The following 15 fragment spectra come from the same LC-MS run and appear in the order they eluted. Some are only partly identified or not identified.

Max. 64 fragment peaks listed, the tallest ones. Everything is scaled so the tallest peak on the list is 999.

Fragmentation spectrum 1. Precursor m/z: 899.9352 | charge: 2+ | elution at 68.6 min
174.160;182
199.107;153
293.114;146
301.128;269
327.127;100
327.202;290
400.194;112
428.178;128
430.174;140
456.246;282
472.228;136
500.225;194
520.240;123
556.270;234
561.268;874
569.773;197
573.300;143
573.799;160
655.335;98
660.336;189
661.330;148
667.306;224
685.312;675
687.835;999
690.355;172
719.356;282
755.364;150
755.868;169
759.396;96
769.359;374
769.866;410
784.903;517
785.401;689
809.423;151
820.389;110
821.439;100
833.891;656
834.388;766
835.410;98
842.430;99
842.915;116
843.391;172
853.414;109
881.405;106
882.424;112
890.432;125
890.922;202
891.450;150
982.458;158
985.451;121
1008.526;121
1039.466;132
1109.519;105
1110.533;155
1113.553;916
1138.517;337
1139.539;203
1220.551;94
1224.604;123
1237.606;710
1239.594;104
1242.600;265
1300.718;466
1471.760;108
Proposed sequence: GGDPTKEPEQVVHYEI selected as M+1 [very high]
PTMs: none; Theoretical neutral mass: 1796.8581 Da
Fragment ions:
ion	m/z
internal PT	199.11
internal YE	293.11
internal HY	301.13
b4+	327.13
internal PTK	327.20
b5+	428.18
internal HYE	430.17
internal PTKE	456.25
b10++	520.24
b6+	556.27
y4+	561.27
b11++	569.77
y5+	660.34
b7-H2O+	667.31
b7+	685.31
b13++	687.84
internal PEQVVH	690.36
y6+	759.40
b14++	769.36
b14++ iso1	769.87
y13++	784.90
y13++ iso1	785.40
b15++	833.89
b15++ iso1	834.39
y14++	842.43
p-H2O++	890.43
p-NH3++	890.92
b10+	1039.47
y9+	1113.55
b11+	1138.52
y10-H2O+	1224.60
b12+	1237.61
y10+	1242.60
y12+	1471.76

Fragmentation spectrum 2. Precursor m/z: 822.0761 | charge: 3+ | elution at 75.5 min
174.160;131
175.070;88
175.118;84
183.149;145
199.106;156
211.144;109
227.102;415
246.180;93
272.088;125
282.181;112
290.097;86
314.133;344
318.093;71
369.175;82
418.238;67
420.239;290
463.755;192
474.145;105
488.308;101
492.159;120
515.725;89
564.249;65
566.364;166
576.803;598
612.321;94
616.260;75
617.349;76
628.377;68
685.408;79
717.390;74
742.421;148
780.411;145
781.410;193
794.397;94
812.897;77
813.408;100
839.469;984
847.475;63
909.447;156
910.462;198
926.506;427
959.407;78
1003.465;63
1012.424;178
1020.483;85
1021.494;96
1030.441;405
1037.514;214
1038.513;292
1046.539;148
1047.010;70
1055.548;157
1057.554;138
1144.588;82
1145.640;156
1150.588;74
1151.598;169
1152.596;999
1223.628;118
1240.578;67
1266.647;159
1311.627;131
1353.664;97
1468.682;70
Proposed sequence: EEGVSQQGSGAPLAPESPGGPISGVR selected as M+1 [very high]
PTMs: none; Theoretical neutral mass: 2462.2037 Da
Fragment ions:
ion	m/z
y1+	175.12
internal PL-CO	183.15
internal PE-CO	199.11
internal PL	211.14
internal PE	227.10
internal APL	282.18
internal PES	314.13
y4+	418.24
y9++	420.24
y10++	463.76
y12++	576.80
y13++	612.32
y6+	628.38
y7+	685.41
y15++	717.39
y8+	742.42
y17++	781.41
y9+	839.47
y10+	926.51
b10+	959.41
b11-H2O+	1012.42
b11+	1030.44
y11-NH3+	1038.51
y11+	1055.55
y12+	1152.60
y13+	1223.63
b13+	1240.58
b14+	1311.63

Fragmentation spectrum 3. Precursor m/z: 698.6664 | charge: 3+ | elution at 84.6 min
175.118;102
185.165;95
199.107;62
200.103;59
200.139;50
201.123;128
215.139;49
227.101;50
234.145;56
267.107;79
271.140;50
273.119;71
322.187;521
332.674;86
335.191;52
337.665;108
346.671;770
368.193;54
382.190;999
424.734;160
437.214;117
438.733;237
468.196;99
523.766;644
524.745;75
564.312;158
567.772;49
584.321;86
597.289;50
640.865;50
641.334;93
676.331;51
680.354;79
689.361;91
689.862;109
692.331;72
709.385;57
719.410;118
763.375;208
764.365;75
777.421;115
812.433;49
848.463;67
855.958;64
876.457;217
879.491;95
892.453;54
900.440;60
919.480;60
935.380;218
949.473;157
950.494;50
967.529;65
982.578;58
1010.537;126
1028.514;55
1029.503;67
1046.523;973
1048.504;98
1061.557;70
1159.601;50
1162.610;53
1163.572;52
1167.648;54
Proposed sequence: Q[Deamidated]GTGSLSESSIPSVSDTSTPR [moderate]; or QGTGSLSESSIPSVSDTSTPR selected as M+1 [very low]
Deamidation and a 13C precursor both add about 1 Da.
Fragment ions (top candidate):
ion	m/z
y1+	175.12
y7++	382.19
y10++	523.77
y6+	676.33
y7+	763.38
b10+	935.38
y9+	949.47
y10-H2O+	1028.51
y10-NH3+	1029.50
y10+	1046.52
b11+	1048.50
y11+	1159.60

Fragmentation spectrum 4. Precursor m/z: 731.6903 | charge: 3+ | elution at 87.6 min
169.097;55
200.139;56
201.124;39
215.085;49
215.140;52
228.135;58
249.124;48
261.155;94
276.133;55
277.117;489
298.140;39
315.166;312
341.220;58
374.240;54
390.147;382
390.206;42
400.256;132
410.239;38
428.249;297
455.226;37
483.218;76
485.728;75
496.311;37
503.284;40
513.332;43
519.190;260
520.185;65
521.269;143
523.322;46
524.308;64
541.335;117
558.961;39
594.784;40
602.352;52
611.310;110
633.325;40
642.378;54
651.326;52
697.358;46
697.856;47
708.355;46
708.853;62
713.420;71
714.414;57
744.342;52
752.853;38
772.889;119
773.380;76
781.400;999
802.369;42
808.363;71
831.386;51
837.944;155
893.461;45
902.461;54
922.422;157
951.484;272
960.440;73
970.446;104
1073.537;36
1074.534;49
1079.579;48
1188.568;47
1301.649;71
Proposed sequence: C[Pyro-carbamidomethyl]VFELPAENAKPHDVEINK [moderate]
Fragment ions:
ion	m/z
internal PA	169.10
internal AK	200.14
a2+	215.09
internal IN	228.14
internal FE-CO	249.12
y2+	261.16
internal FE	277.12
internal PAE	298.14
y3+	374.24
b3+	390.15
internal PAENA	483.22
y4+	503.28
b4+	519.19
y5+	602.35
internal PAENAK	611.31
y12++	697.36
y12++ iso1	697.86
y14-NH3++	772.89
y14++	781.40
y15++	837.94
y16-H2O++	893.46
y16++	902.46
y8+	951.48
y9+	1079.58

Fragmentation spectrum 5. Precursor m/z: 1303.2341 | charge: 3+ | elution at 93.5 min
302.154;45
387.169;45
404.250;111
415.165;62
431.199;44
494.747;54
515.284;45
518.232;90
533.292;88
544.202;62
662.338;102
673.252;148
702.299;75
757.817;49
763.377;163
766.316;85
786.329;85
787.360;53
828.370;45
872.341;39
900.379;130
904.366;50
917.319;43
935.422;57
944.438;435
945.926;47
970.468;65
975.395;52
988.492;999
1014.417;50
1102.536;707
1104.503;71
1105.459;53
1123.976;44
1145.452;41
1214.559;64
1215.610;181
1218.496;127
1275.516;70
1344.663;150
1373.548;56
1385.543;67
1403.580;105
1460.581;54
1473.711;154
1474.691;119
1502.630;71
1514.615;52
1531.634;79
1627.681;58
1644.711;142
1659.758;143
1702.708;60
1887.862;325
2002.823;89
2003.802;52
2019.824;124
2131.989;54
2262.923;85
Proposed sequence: MAVESPSDSAENGQQIMDEPMGEEEINPQTEEGSIK selected as M+1 [very high]
PTMs: none; Theoretical neutral mass: 3905.6765 Da
Fragment ions:
ion	m/z
b3+	302.15
y4+	404.25
internal EPMG	415.17
b4+	431.20
y9++	494.75
y5-H2O+	515.28
b5+	518.23
y5+	533.29
internal PMGEE	544.20
y6+	662.34
internal PMGEEE	673.25
y7+	763.38
b9+	904.37
y17-H2O++	935.42
y17++	944.44
y9-H2O+	970.47
b10+	975.40
y9+	988.49
y10+	1102.54
y11+	1215.61
b12+	1218.50
b13+	1275.52
y12+	1344.66
b14-H2O+	1385.54
b14+	1403.58
y13+	1473.71
b15-NH3+	1514.62
b15+	1531.63
b16-NH3+	1627.68
b16+	1644.71
y15+	1659.76
y17+	1887.86
b19-NH3+	2002.82
b19+	2019.82

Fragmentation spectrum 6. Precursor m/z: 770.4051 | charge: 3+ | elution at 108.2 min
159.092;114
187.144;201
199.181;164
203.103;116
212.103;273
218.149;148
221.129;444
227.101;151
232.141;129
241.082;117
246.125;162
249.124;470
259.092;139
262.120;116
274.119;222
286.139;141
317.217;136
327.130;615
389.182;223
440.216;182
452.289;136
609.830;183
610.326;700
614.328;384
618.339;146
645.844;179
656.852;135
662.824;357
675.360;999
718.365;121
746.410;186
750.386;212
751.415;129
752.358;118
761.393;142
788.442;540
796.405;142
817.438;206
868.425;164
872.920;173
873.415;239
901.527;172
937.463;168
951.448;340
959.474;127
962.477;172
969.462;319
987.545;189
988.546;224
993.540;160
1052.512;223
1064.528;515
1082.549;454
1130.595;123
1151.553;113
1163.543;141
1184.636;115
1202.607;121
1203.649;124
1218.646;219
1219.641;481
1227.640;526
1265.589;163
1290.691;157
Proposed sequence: AQTTSHELTIPNDLIGC[Carbamidomethyl]IIGR [high]
PTMs: carbamidomethylation on C17; Theoretical neutral mass: 2308.1845 Da; Cleavage: one end was not made by the enzyme
Fragment ions:
ion	m/z
y2+	232.14
internal PND	327.13
internal IPND	440.22
y11++	614.33
y5+	618.34
y6+	675.36
y7+	788.44
b8+	868.43
y8+	901.53
b9-H2O+	951.45
b9+	969.46
b10-H2O+	1064.53
b10+	1082.55
y10+	1130.60
y11+	1227.64

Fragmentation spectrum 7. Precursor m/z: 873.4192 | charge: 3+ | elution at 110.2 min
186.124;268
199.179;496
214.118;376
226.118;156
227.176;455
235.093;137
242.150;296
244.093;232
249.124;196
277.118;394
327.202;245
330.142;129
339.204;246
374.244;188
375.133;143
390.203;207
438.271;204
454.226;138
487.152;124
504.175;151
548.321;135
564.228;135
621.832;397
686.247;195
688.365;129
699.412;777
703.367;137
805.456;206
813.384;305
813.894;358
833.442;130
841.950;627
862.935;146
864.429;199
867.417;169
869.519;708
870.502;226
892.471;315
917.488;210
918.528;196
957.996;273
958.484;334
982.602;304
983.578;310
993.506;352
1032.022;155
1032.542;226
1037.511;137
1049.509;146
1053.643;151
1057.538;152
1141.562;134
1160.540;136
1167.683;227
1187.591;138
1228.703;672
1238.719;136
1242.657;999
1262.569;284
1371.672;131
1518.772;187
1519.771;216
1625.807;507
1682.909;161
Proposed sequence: QDMEQAMTPSEMANALGLPALKDR selected as M+1 [very high]
PTMs: none; Theoretical neutral mass: 2616.2346 Da
Fragment ions:
ion	m/z
internal ALG	242.15
b2+	244.09
internal GLPA	339.20
b3+	375.13
b4-NH3+	487.15
b4+	504.18
b6-NH3+	686.25
y6+	699.41
y16-NH3++	833.44
y16++	841.95
p-NH3+++	867.42
y8+	869.52
y17++	892.47
y18++	958.00
y9+	982.60
y19++	993.51
y10+	1053.64
y20++	1057.54
y11+	1167.68
y22++	1187.59
y12+	1238.72

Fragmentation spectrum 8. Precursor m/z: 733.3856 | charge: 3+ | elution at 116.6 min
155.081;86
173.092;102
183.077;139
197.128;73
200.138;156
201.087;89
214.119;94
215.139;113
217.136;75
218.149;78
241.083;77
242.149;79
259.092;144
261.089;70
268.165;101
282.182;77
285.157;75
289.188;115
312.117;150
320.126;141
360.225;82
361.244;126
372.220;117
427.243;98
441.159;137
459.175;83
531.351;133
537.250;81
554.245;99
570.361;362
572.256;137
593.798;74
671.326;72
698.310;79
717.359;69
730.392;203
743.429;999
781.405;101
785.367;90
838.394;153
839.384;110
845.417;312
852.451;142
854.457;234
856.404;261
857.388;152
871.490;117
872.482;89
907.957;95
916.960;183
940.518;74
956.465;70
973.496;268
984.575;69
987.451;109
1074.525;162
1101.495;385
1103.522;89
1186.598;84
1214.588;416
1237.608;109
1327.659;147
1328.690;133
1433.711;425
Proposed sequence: DGFLTEHGPFLIQPDGITLK [high]
PTMs: none; Theoretical neutral mass: 2197.1419 Da; Cleavage: one end was not made by the enzyme
Fragment ions:
ion	m/z
b3+	320.13
y3+	361.24
y7++	372.22
y8-H2O++	427.24
y5+	531.35
y7+	743.43
b8-H2O+	839.38
y8-NH3+	854.46
b8+	857.39
y8+	871.49
y9+	984.58
b10+	1101.50
a11+	1186.60
b11+	1214.59
b12+	1327.66

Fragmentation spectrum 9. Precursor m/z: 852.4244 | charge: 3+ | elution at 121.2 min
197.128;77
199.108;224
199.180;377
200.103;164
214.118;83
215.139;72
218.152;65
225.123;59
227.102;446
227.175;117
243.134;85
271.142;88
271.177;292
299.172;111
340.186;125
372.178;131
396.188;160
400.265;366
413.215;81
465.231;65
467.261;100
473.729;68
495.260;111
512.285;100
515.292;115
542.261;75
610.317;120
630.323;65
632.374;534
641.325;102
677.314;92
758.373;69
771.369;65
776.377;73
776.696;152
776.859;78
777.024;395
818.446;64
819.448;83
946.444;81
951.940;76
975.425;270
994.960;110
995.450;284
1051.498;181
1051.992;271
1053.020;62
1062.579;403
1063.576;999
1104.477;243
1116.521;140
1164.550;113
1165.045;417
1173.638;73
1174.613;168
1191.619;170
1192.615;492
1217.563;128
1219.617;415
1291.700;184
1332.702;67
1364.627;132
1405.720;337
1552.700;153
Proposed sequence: IIPEISSYVSTFLEGC[Carbamidomethyl]QDDPKR selected as M+1 [very high]
PTMs: carbamidomethylation on C16; Theoretical neutral mass: 2553.2421 Da
Fragment ions:
ion	m/z
a2+	199.18
b2+	227.18
internal IPE	340.19
y3+	400.27
y4+	515.29
y5+	630.32
internal PEISSY	677.31
y6+	758.37
y20+++	776.70
y13++	776.86
y20+++ iso1	777.02
y8+	975.43
y17++	994.96
y18++	1051.50
y18++ iso1	1051.99
y9+	1104.48
y20++	1164.55
y20++ iso1	1165.05
y10+	1217.56
y11+	1364.63
y13+	1552.70

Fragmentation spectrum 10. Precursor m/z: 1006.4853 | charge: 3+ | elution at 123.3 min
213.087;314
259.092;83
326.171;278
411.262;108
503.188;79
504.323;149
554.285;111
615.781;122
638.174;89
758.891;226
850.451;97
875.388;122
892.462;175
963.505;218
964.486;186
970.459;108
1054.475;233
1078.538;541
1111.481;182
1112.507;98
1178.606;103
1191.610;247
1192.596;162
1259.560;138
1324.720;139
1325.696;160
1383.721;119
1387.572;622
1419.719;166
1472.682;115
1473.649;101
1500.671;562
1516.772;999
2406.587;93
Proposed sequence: ERQQYEGYGFEIPDILDANNLQTFR selected as M+1 [high]
PTMs: none; Theoretical neutral mass: 3015.4363 Da
Fragment ions:
ion	m/z
internal PD	213.09
internal IPD	326.17
internal PDILD	554.29
y13++	758.89
y7+	892.46
y8+	963.51
b9+	1111.48
y10+	1191.61
y12+	1419.72
a12+	1472.68
b12+	1500.67
y13+	1516.77

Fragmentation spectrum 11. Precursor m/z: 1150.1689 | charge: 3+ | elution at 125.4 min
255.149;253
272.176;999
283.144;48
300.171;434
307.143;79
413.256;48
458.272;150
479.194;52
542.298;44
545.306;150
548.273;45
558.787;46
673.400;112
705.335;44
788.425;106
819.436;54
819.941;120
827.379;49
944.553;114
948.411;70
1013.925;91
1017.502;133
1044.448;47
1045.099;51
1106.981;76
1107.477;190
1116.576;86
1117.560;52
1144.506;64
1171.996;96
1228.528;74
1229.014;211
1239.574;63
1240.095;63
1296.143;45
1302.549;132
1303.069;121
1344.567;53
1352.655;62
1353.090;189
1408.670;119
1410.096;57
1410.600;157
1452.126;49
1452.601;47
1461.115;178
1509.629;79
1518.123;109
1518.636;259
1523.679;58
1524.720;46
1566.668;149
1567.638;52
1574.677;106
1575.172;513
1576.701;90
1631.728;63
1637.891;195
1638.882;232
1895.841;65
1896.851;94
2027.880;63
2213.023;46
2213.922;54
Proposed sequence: WILDTDTFN[Deamidated]EWMNEEDYEVNDDKSPVSR [low]; or WILDTDTFNEWMN[Deamidated]EEDYEVNDDKSPVSR [very low]
The site of the modification is ambiguous.
Fragment ions (top candidate):
ion	m/z
a2+	272.18
b2+	300.17
b3+	413.26
y4+	458.27
y5+	545.31
y10++	558.79
y6+	673.40
y7+	788.43
b7-H2O+	827.38
y16++	948.41
y17++	1013.93
y9+	1017.50
y18++	1106.98
y18++ iso1	1107.48
y10+	1116.58
p-NH3+++	1144.51
y20++	1229.01
y21++	1302.55
y22-NH3++	1344.57
y22++	1353.09
y12+	1408.67
y23++	1410.60
y24-H2O++	1452.13
b23++	1452.60
y24++	1461.12
y25-H2O++	1509.63
y25++	1518.64
y13+	1523.68
y26-NH3++	1566.67
y26++	1575.17
y27++	1631.73
y16+	1895.84
y16+ iso1	1896.85

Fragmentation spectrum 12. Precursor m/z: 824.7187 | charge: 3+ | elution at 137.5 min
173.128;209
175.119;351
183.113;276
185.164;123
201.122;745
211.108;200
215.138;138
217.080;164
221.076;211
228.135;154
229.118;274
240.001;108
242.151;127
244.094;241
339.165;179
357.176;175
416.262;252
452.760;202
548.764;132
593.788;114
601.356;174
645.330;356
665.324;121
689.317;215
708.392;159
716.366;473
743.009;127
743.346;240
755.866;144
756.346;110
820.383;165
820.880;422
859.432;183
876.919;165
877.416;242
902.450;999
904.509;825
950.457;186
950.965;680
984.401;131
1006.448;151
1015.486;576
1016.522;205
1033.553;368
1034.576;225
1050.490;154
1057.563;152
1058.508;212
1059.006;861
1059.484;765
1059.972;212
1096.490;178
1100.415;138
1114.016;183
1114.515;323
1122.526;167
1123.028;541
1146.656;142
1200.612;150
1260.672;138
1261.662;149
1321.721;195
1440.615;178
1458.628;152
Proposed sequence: EVQSEFIEVMNEIWANDQIR + a sodium ion in place of a proton (+21.982 Da) (site open) [high]
Fragment ions:
ion	m/z
y1+	175.12
a2+	201.12
b2-H2O+	211.11
b2+	229.12
b3-H2O+	339.17
b3+	357.18
y3+	416.26
y5+	645.33
y6+	716.37
y12++	755.87
y13++	820.38
y14++	876.92
y14++ iso1	877.42
y7+	902.45
y15++	950.46
y16-NH3++	1006.45
y17++	1058.51
y18-NH3++	1114.02
y18-NH3++ iso1	1114.52
y18++	1122.53
b12-NH3+	1440.62

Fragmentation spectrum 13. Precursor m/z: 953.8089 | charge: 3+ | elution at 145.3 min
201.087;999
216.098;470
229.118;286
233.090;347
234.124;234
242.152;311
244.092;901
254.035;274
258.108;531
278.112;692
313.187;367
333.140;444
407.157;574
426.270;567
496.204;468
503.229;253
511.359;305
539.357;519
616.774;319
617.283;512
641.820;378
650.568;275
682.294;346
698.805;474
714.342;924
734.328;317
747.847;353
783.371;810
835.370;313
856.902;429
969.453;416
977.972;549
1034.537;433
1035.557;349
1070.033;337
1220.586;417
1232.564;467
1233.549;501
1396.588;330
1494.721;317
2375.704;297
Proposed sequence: NKDQEVNFQEYVAFLGALALIYNEA [high]
PTMs: none; Theoretical neutral mass: 2858.4127 Da; Cleavage: one end was not made by the enzyme
Fragment ions:
ion	m/z
y2-H2O+	201.09
internal LGA	242.15
internal GALA	313.19
y3+	333.14
internal YNE	407.16
y4+	496.20
b10++	616.77
b6+	714.34
b12++	747.85
b13++	783.37
b14++	856.90
y10+	1034.54
b10+	1232.56

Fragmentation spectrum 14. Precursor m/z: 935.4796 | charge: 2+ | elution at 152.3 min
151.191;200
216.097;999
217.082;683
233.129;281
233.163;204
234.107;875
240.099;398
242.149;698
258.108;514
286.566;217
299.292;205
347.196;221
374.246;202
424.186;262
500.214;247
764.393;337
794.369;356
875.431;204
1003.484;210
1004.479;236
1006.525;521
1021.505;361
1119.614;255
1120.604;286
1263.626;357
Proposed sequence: EQPYYLNLLELFLQS [high]
PTMs: none; Theoretical neutral mass: 1868.9560 Da; Cleavage: one end was not made by the enzyme
Fragment ions:
ion	m/z
y2-H2O+	216.10
y2-NH3+	217.08
y2+	234.11
b2-H2O+	240.10
internal LQ	242.15
b2+	258.11
y3+	347.20
internal LFL	374.25
internal PYY	424.19
b4-H2O+	500.21
internal PYYLNL	764.39
b6+	794.37
b8-H2O+	1003.48
b8-NH3+	1004.48
b8+	1021.51
b10+	1263.63

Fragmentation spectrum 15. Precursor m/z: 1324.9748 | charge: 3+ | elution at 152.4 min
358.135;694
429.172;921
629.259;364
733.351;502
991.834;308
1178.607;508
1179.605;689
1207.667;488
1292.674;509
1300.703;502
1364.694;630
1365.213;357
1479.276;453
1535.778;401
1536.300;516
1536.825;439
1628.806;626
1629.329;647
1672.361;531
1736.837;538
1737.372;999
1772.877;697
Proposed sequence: DQNAAESWDNLEADLIELSHLVTDFSLLVNSQQEK selected as M+1 [high]
PTMs: none; Theoretical neutral mass: 3970.9072 Da
Fragment ions:
ion	m/z
b3+	358.14
b4+	429.17
b6+	629.26
y6+	733.35
y11+	1292.67
y24++	1364.69
y27++	1535.78
y28++	1628.81
y29++	1672.36
y30++	1736.84

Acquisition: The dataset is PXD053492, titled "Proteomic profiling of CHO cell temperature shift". Sample source (organism): Cricetulus griseus. Sample details: strain: CHO-K1 (monoclonal antibody producing); material: cells; medium: SFM-II; treatment: 37 °C (no shift). The protease used was trypsin. Spectra from Orbitrap Eclipse, fragmentation method HCD.